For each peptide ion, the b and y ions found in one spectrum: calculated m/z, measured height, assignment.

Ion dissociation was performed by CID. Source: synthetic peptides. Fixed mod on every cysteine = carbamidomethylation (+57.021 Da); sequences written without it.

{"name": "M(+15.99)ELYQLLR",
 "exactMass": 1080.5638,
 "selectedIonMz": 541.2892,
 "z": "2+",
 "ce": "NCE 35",
 "MZ": [175.119,277.085,288.203,390.169,401.287,403.250,467.771,529.346,553.233,681.291,692.409,794.375,805.493,907.459,934.536],
 "abundance": [12,27,18,59,25,4,4,32,7,8,100,9,66,12,6],
 "label": ["y(1)","b(2)","y(2)","b(3)","y(3)","y(6)++","y(7)++","y(4)","b(4)","b(5)","y(5)","b(6)","y(6)","b(7)","y(7)"]}

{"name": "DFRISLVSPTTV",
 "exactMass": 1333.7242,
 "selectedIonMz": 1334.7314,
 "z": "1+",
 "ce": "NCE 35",
 "MZ": [831.472,918.504,1072.636,1217.652,1219.704],
 "abundance": [2,2,3,3,100],
 "label": ["b(7)","b(8)","y(10)","b(11)","y(11)"]}

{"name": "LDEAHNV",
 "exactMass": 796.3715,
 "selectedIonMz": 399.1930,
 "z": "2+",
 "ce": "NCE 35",
 "MZ": [229.118,232.129,340.654,358.161,369.188,429.198,440.225,566.257,569.268,680.300,684.295],
 "abundance": [57,3,10,10,9,2,22,4,100,5,34],
 "label": ["b(2)","y(2)","b(6)++","b(3)","y(3)","b(4)","y(4)","b(5)","y(5)","b(6)","y(6)"]}

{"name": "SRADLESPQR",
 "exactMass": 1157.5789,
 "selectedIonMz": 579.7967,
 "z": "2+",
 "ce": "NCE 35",
 "MZ": [175.119,244.140,272.148,303.178,308.656,315.178,365.198,400.230,422.712,428.712,430.204,458.230,487.262,536.281,543.289,616.305,672.331,729.389,759.363,844.416,856.416,915.453,984.474],
 "abundance": [8,11,3,3,1,3,1,19,3,3,77,4,100,5,14,15,78,99,29,16,3,33,18],
 "label": ["y(1)","b(2)","b(5)++","y(2)","y(5)++","b(3)","y(6)++","y(3)","y(7)++","b(8)++","b(4)","y(8)++","y(4)","y(9)++","b(5)","y(5)","b(6)","y(6)","b(7)","y(7)","b(8)","y(8)","b(9)"]}

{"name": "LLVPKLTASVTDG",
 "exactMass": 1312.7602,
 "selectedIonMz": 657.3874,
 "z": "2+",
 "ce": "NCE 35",
 "MZ": [227.175,292.114,326.244,391.182,478.214,494.769,511.834,544.303,549.251,562.358,619.871,650.299,664.476,765.523,836.560,923.592,988.531,1022.661,1087.599,1123.708],
 "abundance": [24,12,26,3,5,13,4,29,5,18,29,1,3,7,9,6,100,27,14,4],
 "label": ["b(2)","y(3)","b(3)","y(4)","y(5)","y(10)++","b(10)++","y(11)++","y(6)","b(11)++","b(12)++","y(7)","b(6)","b(7)","b(8)","b(9)","y(10)","b(10)","y(11)","b(11)"]}

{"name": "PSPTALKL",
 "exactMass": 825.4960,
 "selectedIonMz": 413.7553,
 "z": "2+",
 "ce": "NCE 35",
 "MZ": [132.102,185.092,260.197,321.713,348.208,365.229,373.281,383.193,444.318,454.230,545.366,567.314,642.419,695.409,729.451],
 "abundance": [2,35,8,47,4,3,2,5,3,3,3,22,100,6,10],
 "label": ["y(1)","b(2)","y(2)","y(6)++","b(7)++","y(7)++","y(3)","b(4)","y(4)","b(5)","y(5)","b(6)","y(6)","b(7)","y(7)"]}

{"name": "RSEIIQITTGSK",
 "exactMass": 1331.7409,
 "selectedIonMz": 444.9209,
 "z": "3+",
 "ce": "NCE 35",
 "MZ": [147.113,187.095,234.145,243.637,244.140,247.134,291.166,300.179,303.676,364.208,367.706,373.183,392.214,420.751,424.248,471.274,486.267,493.262,521.798,545.311,550.309,588.827,593.825,599.351,606.346,727.410,734.404,840.494],
 "abundance": [3,2,2,3,1,3,10,54,19,84,49,4,17,47,21,24,100,69,2,4,2,5,12,62,96,32,55,3],
 "label": ["y(1)","b(3)++","y(2)","b(4)++","b(2)","y(5)++","y(3)","b(5)++","y(6)++","b(6)++","y(7)++","b(3)","y(4)","b(7)++","y(8)++","b(8)++","b(4)","y(5)","b(9)++","y(10)++","b(10)++","y(11)++","b(11)++","b(5)","y(6)","b(6)","y(7)","b(7)"]}

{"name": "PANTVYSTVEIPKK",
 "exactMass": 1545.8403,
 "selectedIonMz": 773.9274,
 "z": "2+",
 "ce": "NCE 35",
 "MZ": [275.208,283.140,372.261,384.188,483.256,485.345,582.337,614.387,632.861,646.320,689.882,700.875,713.456,725.401,733.352,814.503,834.399,901.535,933.468,1062.510,1064.599,1163.667,1175.594,1264.715,1378.758,1400.742],
 "abundance": [2,10,32,7,10,16,2,10,1,7,20,13,10,11,8,8,2,31,3,15,100,18,24,8,4,2],
 "label": ["y(2)","b(3)","y(3)","b(4)","b(5)","y(4)","y(10)++","y(5)","y(11)++","b(6)","y(12)++","b(13)++","y(6)","y(13)++","b(7)","y(7)","b(8)","y(8)","b(9)","b(10)","y(9)","y(10)","b(11)","y(11)","y(12)","b(13)"]}

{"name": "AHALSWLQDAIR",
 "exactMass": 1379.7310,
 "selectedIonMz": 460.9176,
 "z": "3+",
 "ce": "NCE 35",
 "MZ": [175.119,280.140,288.203,301.666,333.672,358.208,359.240,390.214,393.224,451.248,454.243,474.267,480.257,494.764,511.756,547.275,551.306,586.825,602.326,603.817,666.336,715.410,779.420],
 "abundance": [7,1,8,32,18,41,18,100,4,12,21,65,4,2,11,10,3,6,92,28,41,10,19],
 "label": ["y(1)","b(3)","y(2)","y(5)++","b(6)++","y(6)++","y(3)","b(7)++","b(4)","y(7)++","b(8)++","y(4)","b(5)","y(8)++","b(9)++","b(10)++","y(9)++","y(10)++","y(5)","b(11)++","b(6)","y(6)","b(7)"]}

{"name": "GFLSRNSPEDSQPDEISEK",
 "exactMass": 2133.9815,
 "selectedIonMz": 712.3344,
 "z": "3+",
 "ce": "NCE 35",
 "MZ": [363.187,409.201,473.230,476.271,494.746,516.746,552.259,561.314,574.259,595.775,605.314,638.781,659.805,675.357,687.307,720.341,730.823,762.389,787.844,817.394,830.366,865.895,886.908,909.411,930.424,945.452,965.953,988.485,994.945,1032.484,1103.512,1147.511,1190.544,1318.602],
 "abundance": [4,19,1,3,3,2,9,2,2,9,3,3,96,2,17,2,1,11,1,100,4,1,8,10,1,4,8,3,4,4,3,2,2,7],
 "label": ["y(3)","y(7)++","y(8)++","y(4)","b(9)++","y(9)++","b(10)++","b(5)","y(10)++","b(11)++","y(5)","y(11)++","b(12)++","b(6)","y(12)++","y(6)","y(13)++","b(7)","y(14)++","y(7)","b(15)++","y(15)++","b(16)++","y(16)++","b(17)++","y(8)","y(17)++","b(9)","b(18)++","y(9)","b(10)","y(10)","b(11)","b(12)"]}